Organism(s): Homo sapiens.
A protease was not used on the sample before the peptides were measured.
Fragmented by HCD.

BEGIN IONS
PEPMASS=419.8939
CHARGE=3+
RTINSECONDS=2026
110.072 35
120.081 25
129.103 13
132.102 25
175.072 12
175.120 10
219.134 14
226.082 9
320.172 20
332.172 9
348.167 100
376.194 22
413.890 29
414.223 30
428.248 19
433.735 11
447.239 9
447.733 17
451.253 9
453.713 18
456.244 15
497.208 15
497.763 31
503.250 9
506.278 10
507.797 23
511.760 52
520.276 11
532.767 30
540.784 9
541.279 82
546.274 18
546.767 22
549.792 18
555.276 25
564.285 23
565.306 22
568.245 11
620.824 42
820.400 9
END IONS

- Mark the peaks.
  b9-NH3++ = 511.760 | p-NH3+++ = 414.223 | p-H2O+++ = 413.890 | y1 = 132.102 | b10-NH3++ = 555.276 | y9++ = 507.797 | y10++ = 565.306 | b8-NH3++ = 447.733 | b4-NH3 = 497.208 | b8++ = 456.244 | y2 = 219.134 | b9++ = 520.276 | b5-NH3 = 568.245 | b8-H2O++ = 447.239 | b2-H2O = 226.082

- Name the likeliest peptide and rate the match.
  QDNRALRGQSL
P(correct): 0.99
Also possible: none

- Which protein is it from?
  Histone-lysine N-methyltransferase, H3 lysine-79 specific (DOT1L, Q8TEK3), residues 587 to 597.

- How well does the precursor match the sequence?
  The deviation from the calculated m/z of 419.8935 is +1.1 ppm.

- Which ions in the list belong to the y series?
  y1, y2, y9 and y10.

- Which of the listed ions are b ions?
  b8 and b9.